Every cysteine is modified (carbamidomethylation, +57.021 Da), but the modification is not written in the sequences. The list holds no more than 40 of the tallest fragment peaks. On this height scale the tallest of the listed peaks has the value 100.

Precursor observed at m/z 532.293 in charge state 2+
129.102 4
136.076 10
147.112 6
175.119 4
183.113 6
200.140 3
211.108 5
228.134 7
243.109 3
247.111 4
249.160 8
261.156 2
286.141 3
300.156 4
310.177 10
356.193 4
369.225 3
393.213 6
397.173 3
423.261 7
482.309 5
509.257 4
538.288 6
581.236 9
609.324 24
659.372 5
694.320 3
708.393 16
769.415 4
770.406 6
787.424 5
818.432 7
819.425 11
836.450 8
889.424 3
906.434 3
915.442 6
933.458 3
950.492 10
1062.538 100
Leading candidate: LNQVADLYK
Posterior probability: 99%
Close rivals: none
Modifications: none | Cleavages seen: 8 of 8 | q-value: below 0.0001 | Protein: Presequence protease, mitochondrial (g.24764, A0A1B6G634) | Residues: 430-438 | Order not fixed by the main ion series: none
Annotation: 129.10 y1-H2O | 136.08 immonium Y | 147.11 y1 | 200.14 a2 | 211.11 b2-NH3 | 228.13 b2 | 286.14 internal VAD | 300.16 internal ADL | 310.18 y2 | 356.19 b3 | 423.26 y3 | 538.29 y4 | 609.32 y5 | 708.39 y6 | 818.43 y7-H2O | 819.43 y7-NH3 | 836.45 y7 | 933.46 y8-NH3 | 950.49 y8

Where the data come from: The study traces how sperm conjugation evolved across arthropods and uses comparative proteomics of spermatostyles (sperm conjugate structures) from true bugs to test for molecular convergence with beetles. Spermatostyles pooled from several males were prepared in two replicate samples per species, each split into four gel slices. The sample: organism: Cuerna striata; material: spermatostyles (pooled from several males); extract: SDS-PAGE gel slice, in-gel tryptic digest; fraction: gel slice 2. Digestion enzyme: trypsin. Acquired on Orbitrap Fusion Lumos.